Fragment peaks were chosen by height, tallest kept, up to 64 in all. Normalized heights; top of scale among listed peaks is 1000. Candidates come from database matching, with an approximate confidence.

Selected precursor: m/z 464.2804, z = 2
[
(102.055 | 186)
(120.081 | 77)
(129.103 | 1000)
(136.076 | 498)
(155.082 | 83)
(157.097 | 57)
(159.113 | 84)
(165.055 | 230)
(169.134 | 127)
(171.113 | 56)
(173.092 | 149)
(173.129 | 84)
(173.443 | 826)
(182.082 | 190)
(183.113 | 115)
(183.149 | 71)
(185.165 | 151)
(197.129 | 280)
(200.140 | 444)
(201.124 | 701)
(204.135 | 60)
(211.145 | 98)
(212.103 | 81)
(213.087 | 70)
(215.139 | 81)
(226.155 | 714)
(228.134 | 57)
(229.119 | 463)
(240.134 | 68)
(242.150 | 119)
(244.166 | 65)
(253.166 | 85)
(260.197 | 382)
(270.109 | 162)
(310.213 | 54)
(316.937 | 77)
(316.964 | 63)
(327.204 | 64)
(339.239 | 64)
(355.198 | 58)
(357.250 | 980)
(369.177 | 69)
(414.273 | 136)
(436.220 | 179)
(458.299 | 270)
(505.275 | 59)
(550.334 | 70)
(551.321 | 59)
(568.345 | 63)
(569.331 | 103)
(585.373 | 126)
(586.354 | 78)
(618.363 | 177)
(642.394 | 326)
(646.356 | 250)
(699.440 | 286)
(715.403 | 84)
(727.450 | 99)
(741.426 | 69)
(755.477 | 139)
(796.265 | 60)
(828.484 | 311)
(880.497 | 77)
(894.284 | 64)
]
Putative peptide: VEIQTPKI
Match confidence: very strong, 99%
Could also be: none close
Calculated monoisotopic mass: 926.5437 Da; Share of listed intensity explained: 32%; Cleavages seen: 6 of 7; Protein match: Aspartate--tRNA ligase, cytoplasmic (DARS1, P14868); Organism: Homo sapiens; Measured neutral mass: 926.546 Da; Order not fixed by the main ion series: K7-I8
Fragment ions:
- 260.197: y(2) +KI
- 357.250: y(3) +P
- 458.299: y(4) +T
- 586.354: y(5) +Q
- 699.440: y(6) +I
- 828.484: y(7) +E
- 229.119: b(2) +VE
- 339.239: y(3)-18
- 568.345: y(5)-18
- 569.331: y(5)-17
- 201.124: a(2)
- 327.204: internal TPK
- 102.055: imm. E

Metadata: The biological source of the sample is Homo sapiens. Sample preparation did not include digestion with a protease. Acquisition was done on Orbitrap Fusion.